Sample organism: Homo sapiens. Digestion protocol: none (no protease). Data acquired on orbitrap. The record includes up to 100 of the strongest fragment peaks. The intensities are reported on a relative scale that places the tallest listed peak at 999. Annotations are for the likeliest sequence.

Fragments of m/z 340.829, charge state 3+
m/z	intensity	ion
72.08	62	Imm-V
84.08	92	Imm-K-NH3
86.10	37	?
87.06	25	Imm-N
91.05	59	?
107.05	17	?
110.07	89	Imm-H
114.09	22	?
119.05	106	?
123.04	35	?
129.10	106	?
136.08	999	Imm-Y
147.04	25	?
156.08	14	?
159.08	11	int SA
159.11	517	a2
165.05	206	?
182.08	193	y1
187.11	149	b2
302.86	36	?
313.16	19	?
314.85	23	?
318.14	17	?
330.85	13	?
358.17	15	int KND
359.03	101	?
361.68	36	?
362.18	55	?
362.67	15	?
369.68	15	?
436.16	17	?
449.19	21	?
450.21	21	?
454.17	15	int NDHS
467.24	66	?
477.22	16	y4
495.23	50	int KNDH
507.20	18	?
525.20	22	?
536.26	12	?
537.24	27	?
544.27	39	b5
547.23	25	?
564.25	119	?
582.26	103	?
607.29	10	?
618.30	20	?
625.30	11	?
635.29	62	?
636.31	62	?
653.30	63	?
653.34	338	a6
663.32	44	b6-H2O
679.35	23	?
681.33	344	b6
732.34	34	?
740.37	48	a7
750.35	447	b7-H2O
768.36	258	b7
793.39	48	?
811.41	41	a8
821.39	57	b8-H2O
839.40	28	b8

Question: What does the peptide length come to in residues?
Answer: Residue count: 9.

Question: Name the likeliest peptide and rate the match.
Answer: SVKNDHSAY
ID confidence: 99%

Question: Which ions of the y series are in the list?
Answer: y1 and y4.